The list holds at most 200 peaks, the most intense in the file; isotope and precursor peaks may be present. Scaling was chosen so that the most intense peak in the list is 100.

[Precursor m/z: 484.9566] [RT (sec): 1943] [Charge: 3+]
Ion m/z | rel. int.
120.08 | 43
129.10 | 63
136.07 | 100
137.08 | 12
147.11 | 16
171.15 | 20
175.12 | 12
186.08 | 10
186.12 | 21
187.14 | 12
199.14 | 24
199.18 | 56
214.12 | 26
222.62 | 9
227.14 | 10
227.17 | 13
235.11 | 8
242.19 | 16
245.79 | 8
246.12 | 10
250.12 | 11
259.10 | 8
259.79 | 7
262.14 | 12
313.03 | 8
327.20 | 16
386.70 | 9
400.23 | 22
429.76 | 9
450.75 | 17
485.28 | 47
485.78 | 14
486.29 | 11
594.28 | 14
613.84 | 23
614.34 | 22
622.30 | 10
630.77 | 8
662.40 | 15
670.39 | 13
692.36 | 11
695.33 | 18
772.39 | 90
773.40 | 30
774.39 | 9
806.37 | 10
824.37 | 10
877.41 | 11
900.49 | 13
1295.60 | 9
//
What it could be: {"LLNVLKPTGSASPR": "90%"}
Mods: none
Elemental formula: C64H113N19O19
Calculated monoisotopic mass: 1451.8460 Da
Bonds covered: 5 of 13
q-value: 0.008
Organism: Caenorhabditis elegans
Precursor neutral mass: 1451.848 Da
Order not fixed by the main ion series: N3-L5, P7-P13
Fragment assignments:
  175.12 y1
  772.39 y8
  386.70 y8^2
  900.49 y9
  450.75 y9^2
  613.84 y12^2
  670.39 y13^2
  227.17 b2
  199.18 a2
  327.20 internal LNV
  614.34 y12^2 13C
  773.40 y8 13C
  774.39 y8 13C2

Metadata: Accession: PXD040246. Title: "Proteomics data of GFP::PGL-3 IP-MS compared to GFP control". Sample species: Caenorhabditis elegans. Recorded for this sample: material: embryos; treatment: heat stress (26 °C); extract: GFP-Trap immunoprecipitation. Enzyme used for proteolysis: trypsin. Note that the data were acquired on Orbitrap Exploris 480 with HCD fragmentation.